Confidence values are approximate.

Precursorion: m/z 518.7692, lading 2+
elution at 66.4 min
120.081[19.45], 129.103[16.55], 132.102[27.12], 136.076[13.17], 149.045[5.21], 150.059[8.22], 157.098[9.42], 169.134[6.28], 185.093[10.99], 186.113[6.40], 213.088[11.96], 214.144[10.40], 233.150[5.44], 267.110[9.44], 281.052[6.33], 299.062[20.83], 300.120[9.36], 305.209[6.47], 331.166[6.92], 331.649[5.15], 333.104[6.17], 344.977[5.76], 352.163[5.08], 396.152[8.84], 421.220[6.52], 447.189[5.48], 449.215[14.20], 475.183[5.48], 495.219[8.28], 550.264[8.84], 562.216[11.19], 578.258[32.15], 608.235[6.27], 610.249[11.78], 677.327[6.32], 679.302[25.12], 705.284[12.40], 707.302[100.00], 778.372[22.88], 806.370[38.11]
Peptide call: VPDVHEEVL (confidence 75%); KNADTFEVL (confidence 5%); other (confidence 20%)
The evidence is split between these peptides.
Assigned peaks, assuming the first: 132.102 -> y1, 677.327 -> b6, 806.370 -> b7, 169.134 -> a2, 778.372 -> a7

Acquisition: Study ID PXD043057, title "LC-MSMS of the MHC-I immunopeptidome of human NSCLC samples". Organism(s): Homo sapiens. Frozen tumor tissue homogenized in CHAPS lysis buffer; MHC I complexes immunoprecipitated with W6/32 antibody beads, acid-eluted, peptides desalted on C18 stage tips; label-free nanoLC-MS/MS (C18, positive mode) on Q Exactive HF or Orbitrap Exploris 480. Sample conditions: material: lung tumor tissue; clinical group: non-small cell lung carcinoma; extract: MHC class I immunoprecipitation (W6/32), eluted peptides. No protease was used to prepare these peptides.